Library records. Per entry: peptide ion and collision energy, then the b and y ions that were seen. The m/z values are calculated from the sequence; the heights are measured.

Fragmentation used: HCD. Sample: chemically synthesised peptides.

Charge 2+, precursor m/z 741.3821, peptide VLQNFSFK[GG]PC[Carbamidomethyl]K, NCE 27
147.113	5	y1
213.160	19	b2
307.143	7	y2
341.218	16	b3
404.196	100	y3
455.261	9	b4
514.255	2	y7^2+
571.277	4	y8^2+
602.330	11	b5
635.306	28	y9^2+
646.334	24	y4
689.362	3	b6
691.848	18	y10^2+
793.403	19	y5
836.430	4	b7
880.435	59	y6
1027.503	34	y7
1078.568	18	b8
1141.546	56	y8
1269.604	26	y9
1335.651	2	b10
1382.688	2	y10

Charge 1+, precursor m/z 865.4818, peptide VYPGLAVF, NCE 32
166.086	2	y1
263.139	13	b2
265.155	8	y2
336.192	2	y3
360.192	1	b3
417.213	6	b4
530.297	9	b5
601.334	30	b6
603.350	100	y6
700.403	8	b7
766.413	5	y7

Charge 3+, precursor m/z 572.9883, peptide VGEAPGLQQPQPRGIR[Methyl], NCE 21
157.097	3	b2
286.140	6	b3
357.177	17	b4
419.256	1	y7^2+
483.286	2	y8^2+
547.315	4	y9^2+
603.857	1	y10^2+
624.335	1	b7
632.368	6	y11^2+
680.894	100	y12^2+
716.413	12	y13^2+
780.934	4	y14^2+
809.445	10	y15^2+

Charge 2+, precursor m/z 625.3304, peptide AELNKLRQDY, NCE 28
182.081	21	y1
201.087	61	b2
297.108	6	y2
314.171	21	b3
428.214	11	b4
468.749	26	y7^2+
477.280	15	b8^2+
525.291	85	y8^2+
534.793	100	b9^2+
581.268	35	y4
589.812	17	y9^2+
694.352	59	y5
822.447	36	y6
825.494	15	b7
936.490	63	y7
1049.574	34	y8

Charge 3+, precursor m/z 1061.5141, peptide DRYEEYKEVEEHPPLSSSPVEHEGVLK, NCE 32
147.113	4	y1
260.197	8	y2
272.135	4	b2
416.287	14	y4
545.329	8	y5
682.388	12	y6
693.284	8	b5
739.896	6	y14^2+
788.422	100	y15^2+
804.352	68	b12^2+
811.431	4	y7
852.879	18	b13^2+
856.347	2	b6
856.952	6	y16^2+
901.405	4	b14^2+
957.947	4	b15^2+
984.442	4	b7
1088.495	2	b18^2+
1094.584	6	y10
1113.485	6	b8
1181.616	4	y11
1186.556	4	b20^2+
1212.553	4	b9
1251.077	10	b21^2+
1268.648	8	y12
1341.596	8	b10
1381.732	4	y13
1456.203	2	y25^2+
1470.638	12	b11
1478.785	18	y14
1575.838	18	y15
1607.697	42	b12

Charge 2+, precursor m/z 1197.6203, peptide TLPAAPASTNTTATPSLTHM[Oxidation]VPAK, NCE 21
454.266	1	b5
970.991	3	y19^2+
1090.554	6	y22^2+
1096.582	1	y10
1197.611	100	b13

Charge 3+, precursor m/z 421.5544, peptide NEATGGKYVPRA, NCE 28
172.108	5	y3^2+
244.093	19	b2
246.156	1	y2
303.174	2	y5^2+
315.130	4	b3
343.209	100	y3
367.221	4	y6^2+
395.732	8	y7^2+
424.243	49	y8^2+
442.277	23	y4
474.767	89	y9^2+
510.285	100	y10^2+
574.807	27	y11^2+
605.341	38	y5
733.436	2	y6
790.457	2	y7
847.478	5	y8

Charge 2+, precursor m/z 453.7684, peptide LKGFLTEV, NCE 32
118.086	100	y1
242.186	15	b2
247.129	9	y2
299.208	3	b3
330.708	2	b6^2+
348.177	9	y3
446.276	27	b4
559.360	16	b5
660.408	20	b6
789.451	22	b7
793.445	14	y7

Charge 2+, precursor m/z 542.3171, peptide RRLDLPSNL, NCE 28
132.102	2	y1
246.145	7	y2
271.164	18	b4^2+
313.210	4	b2
327.706	6	b5^2+
333.177	2	y3
376.232	5	b6^2+
419.748	6	b7^2+
430.230	34	y4
476.770	28	b8^2+
541.320	100	b4
543.314	93	y5
654.405	15	b5

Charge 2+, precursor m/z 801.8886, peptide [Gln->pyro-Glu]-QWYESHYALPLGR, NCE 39
175.119	25	y1
232.140	14	y2
298.119	12	b2
345.224	7	y3
442.277	100	y4
461.182	18	b3
463.764	8	y8^2+
507.280	2	y9^2+
555.361	29	y5
590.225	5	b4
626.398	72	y6
653.333	1	y11^2+
677.257	4	b5
789.462	85	y7
814.315	16	b6
926.521	24	y8
977.379	10	b7
1013.553	25	y9
1048.416	10	b8
1142.595	10	y10
1161.500	2	b9
1305.659	3	y11

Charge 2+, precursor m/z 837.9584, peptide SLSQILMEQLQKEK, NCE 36
147.113	10	y1
201.123	100	b2
276.155	12	y2
288.155	12	b3
404.250	32	y3
416.214	26	b4
529.298	13	b5
532.309	24	y4
645.393	20	y5
773.452	17	y6
902.494	28	y7
1033.535	53	y8
1146.619	66	y9
1259.703	18	y10